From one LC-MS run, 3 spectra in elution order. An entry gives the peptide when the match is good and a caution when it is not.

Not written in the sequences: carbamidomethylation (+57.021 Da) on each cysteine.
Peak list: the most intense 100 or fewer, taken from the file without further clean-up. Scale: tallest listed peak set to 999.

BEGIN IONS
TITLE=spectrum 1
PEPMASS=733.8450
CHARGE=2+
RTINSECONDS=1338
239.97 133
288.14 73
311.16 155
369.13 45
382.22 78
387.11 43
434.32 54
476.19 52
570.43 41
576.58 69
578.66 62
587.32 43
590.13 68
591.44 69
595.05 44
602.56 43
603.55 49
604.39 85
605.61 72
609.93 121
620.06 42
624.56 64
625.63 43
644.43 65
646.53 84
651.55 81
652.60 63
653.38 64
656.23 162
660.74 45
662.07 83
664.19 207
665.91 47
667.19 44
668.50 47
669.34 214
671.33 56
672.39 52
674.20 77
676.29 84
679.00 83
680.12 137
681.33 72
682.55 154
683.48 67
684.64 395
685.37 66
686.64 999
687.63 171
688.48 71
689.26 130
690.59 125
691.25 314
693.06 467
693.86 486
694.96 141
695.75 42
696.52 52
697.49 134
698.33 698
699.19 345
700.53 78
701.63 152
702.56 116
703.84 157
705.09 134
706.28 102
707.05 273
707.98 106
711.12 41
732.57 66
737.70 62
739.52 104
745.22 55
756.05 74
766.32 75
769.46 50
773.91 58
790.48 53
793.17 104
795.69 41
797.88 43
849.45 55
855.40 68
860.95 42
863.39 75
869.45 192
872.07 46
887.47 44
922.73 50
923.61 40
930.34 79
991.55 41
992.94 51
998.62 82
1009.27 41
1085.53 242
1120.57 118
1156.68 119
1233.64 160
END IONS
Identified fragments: 476.19: y4, 604.39: y5, 869.45: y7, 998.62: y8, 1085.53: y9, 1156.68: y10, 691.25: y13++, 239.97: b3, 311.16: b4, 382.22: b5, 863.39: b9, 991.55: b10, 1120.57: b11, 1233.64: b12, 587.32: y5-NH3
Likeliest peptide: (fo)-GPGAASEHQQEISK [fairly confident, 85%]

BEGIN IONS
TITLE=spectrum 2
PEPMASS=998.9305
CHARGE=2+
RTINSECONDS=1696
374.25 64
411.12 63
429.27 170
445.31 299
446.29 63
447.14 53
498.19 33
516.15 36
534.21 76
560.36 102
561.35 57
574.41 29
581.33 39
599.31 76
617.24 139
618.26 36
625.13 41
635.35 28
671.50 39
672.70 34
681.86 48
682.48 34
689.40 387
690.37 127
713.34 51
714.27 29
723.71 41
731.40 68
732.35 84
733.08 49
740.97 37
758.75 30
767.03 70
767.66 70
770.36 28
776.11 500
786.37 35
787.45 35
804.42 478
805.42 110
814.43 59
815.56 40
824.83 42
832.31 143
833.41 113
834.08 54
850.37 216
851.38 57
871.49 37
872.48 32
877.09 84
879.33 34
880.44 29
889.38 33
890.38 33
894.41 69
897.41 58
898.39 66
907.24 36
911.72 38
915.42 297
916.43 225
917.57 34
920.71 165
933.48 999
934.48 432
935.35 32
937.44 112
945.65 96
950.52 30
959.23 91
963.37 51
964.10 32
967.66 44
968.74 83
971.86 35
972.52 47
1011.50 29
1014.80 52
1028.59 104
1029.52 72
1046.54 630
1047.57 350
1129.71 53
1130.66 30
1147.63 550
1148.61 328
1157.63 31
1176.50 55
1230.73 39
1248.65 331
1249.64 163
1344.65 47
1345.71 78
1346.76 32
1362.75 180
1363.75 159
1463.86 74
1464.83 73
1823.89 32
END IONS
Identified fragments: 374.25: y3, 445.31: y4, 560.36: y5, 689.40: y6, 804.42: y7, 933.48: y8, 1046.54: y9, 1147.63: y10, 574.41: y10++, 1248.65: y11, 1362.75: y12, 681.86: y12++, 1463.86: y13, 776.11: y14++, 877.09: y16++, 920.71: y17++, 447.14: b4, 534.21: b5, 635.35: b6, 850.37: b8, 786.37: y7-H2O, 787.45: y7-NH3, 915.42: y8-H2O, 1028.59: y9-H2O, 1230.73: y11-H2O, 1344.65: y12-H2O, 1345.71: y12-NH3, 429.27: b4-H2O, 516.15: b5-H2O, 617.24: b6-H2O, 731.40: b7-H2O, 832.31: b8-H2O, 1176.50: b11-NH3, 732.35: b7-NH3 or y13++, 446.29: y4 isotope, 690.37: y6 isotope, 805.42: y7 isotope, 851.38: b8 isotope, 934.48: y8 isotope, 1047.57: y9 isotope, 1148.61: y10 isotope, 1249.64: y11 isotope, 1346.76: y12-NH3 isotope, 1363.75: y12 isotope, 1464.83: y13 isotope
Likeliest peptide: (fo)-ESSDSTNTTIEDEDAKAR [tentative, 60%]; or ES(fo)SDSTNTTIEDEDAKAR [doubtful, 25%]

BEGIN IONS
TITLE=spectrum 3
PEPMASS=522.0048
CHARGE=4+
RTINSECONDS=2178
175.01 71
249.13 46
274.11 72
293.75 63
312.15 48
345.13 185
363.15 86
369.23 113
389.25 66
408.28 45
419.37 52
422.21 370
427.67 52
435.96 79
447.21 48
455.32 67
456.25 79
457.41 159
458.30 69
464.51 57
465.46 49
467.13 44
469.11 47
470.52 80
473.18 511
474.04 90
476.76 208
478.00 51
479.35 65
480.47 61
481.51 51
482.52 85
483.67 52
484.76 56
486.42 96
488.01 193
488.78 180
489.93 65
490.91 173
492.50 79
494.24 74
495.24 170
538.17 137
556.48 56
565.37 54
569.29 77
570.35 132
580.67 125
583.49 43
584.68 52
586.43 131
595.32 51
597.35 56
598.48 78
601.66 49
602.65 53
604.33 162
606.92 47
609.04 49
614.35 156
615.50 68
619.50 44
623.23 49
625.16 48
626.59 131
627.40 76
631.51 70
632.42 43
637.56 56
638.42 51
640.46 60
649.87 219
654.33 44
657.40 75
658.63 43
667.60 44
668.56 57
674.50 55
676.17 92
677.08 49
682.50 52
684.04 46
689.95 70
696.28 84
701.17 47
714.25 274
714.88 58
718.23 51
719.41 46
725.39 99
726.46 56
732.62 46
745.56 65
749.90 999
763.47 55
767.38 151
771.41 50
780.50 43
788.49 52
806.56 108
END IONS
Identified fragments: 175.01: y1, 274.11: y2, 345.13: y3, 473.18: y4, 586.43: y5, 657.40: y6, 614.35: b10++, 714.25: b12++, 476.76: b12+++, 749.90: b13++, 806.56: b14++, 538.17: b14+++, 580.67: b15+++, 604.33: b16+++, 649.87: b11++ or y17+++, 474.04: y4 isotope
Likeliest peptide: HMEKHNYESAAEAIQAVR isolated at M+1 [confident, 99%]

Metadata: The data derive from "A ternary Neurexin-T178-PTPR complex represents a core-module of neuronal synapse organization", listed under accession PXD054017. The study's record names Mus musculus and Rattus norvegicus. Recorded for this sample: material: brain membrane fraction; genotype: NRX3 knockout; treatment: affinity purification with anti-NRX3; method: Orbitrap Elite, CID top10. Digested with trypsin. Fragmented by CID. Expect fragment mass errors of up to 0.5 m/z.